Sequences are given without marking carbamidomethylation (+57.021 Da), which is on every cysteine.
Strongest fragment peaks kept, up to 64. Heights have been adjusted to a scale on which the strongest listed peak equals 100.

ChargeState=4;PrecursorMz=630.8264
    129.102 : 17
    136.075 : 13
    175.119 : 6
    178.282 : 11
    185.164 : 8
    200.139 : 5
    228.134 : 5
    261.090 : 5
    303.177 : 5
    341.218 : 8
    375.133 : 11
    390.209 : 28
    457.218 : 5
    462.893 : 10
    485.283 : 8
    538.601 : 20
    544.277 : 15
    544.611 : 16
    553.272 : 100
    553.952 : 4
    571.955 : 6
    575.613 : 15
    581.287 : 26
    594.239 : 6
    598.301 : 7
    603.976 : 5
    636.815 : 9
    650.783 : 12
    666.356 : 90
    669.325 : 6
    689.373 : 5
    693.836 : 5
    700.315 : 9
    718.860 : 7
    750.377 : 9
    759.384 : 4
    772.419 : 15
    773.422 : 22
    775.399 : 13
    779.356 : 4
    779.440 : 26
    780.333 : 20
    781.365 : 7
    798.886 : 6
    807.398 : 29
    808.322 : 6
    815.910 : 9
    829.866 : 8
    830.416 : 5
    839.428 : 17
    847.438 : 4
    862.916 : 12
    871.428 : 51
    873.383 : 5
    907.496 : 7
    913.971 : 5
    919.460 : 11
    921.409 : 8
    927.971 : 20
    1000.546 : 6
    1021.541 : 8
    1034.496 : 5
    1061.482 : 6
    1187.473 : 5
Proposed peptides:
1) KYEETQKEVHNLNQLLYSQR (confident, 99%)
Mods: none
Chemical formula: C110H174N32O36
Calculated monoisotopic mass: 2519.2769 Da
Mass error: -0.1 ppm
Backbone bonds with an ion: 11 of 19
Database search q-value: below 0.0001
Residues whose order the peaks leave open: K1-Q6, K7-H10
Peak annotations: 553.27 y4; 666.36 y5; 871.43 b14 2+; 807.40 b13 2+; 390.21 y3; 581.29 b14 3+; 779.44 y6; 538.60 b13 3+; 927.97 b15 2+; 136.08 immonium Y; 862.92 b14-NH3 2+; 919.46 b15-NH3 2+; 462.89 b11 3+; 750.38 b12 2+; 636.82 b10 2+; 1021.54 y8; 907.50 y7; 798.89 b13-NH3 2+; 175.12 y1; 693.84 b11 2+; 200.14 internal NL-CO; 303.18 y2; 228.13 internal NL; 779.36 b6

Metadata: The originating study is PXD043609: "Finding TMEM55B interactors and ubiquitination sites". The sample was taken from Homo sapiens. Sample conditions: strain: U2OS; material: cells; genotype: overexpression of TMEM55B-GFP; extract: GFP immunoprecipitation, gel bands. Protease: trypsin. The measurements used Orbitrap Fusion Lumos as the mass spectrometer and HCD for fragmentation.